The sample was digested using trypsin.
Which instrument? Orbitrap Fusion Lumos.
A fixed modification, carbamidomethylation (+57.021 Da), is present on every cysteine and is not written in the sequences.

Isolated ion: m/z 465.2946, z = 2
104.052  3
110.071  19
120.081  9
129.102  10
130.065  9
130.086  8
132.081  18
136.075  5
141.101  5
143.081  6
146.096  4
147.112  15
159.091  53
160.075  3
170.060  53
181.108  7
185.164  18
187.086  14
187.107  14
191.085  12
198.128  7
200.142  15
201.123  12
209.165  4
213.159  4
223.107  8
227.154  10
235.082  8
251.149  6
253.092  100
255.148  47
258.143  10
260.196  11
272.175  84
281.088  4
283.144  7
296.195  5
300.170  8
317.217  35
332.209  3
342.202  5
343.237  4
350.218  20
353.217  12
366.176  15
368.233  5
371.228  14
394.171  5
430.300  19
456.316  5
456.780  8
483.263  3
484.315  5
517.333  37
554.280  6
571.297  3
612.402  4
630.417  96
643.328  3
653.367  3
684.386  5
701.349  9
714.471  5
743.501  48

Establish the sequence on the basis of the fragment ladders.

The 2+ precursor ion, m/z 465.2946, has neutral mass 928.575 Da.

y ladder from the C-terminus, baseline water + proton = 19.018:
y1 147.112: +128.094 = K
y2 260.196: +113.084 = L/I
y3 317.217: +57.021 = G
y4 430.300: +113.083 = L/I
y5 517.333: +87.033 = S
y6 630.417: +113.084 = L/I
y7 743.501: +113.084 = L/I
From the last y ion to the intact peptide (MH+): 186.08 = W

The peptide comes out as WILSIGLK, calculated mass 928.575 Da. The masses do not tell L from I, so that choice is not read from the ladders.

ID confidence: near certain, 99%
Ion assignments: 129.102 [y1-H2O+]; 130.086 [y1-NH3+]; 147.112 [y1+]; 159.091 [immonium W]; 201.123 [int(LS)]; 258.143 [int(SIG)]; 260.196 [y2+]; 272.175 [a2+]; 300.170 [b2+]; 317.217 [y3+]; 371.228 [int(LSIG)]; 430.300 [y4+]; 456.780 [precursor-NH3++]; 517.333 [y5+]; 612.402 [y6-H2O+]; 630.417 [y6+]; 743.501 [y7+]